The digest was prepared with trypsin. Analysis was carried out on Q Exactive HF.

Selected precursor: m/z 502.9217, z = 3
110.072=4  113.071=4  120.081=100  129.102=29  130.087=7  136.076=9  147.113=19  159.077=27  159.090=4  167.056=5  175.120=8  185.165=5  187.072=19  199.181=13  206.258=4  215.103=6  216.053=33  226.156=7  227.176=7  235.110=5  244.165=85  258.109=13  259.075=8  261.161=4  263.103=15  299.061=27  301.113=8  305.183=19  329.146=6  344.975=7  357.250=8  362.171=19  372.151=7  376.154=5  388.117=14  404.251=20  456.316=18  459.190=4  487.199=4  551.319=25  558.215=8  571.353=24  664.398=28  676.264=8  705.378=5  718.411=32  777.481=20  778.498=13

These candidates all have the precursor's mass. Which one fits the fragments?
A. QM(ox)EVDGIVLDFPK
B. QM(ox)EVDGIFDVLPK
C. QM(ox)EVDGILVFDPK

Choice B, QM(ox)EVDGIFDVLPK.

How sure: 0.99
Peak labels:
120.08	imm. F
129.10	y1-H2O
130.09	y1-NH3
147.11	y1
215.10	int VD
226.16	y2-H2O
235.11	int FD-CO
244.17	y2
259.08	b2-NH3
261.16	int IF
263.10	int FD
357.25	y3
362.17	int FDV
376.15	int M(ox)EV
388.12	b3-NH3
456.32	y4
571.35	y5
676.26	b6
718.41	y6
Likely also present: DAAANDAVILFVGTK/3 at m/z 502.27, with b2 187.07, b3 258.11, y3 305.18, b4 329.15, y4 404.25, y5 551.32, b6 558.22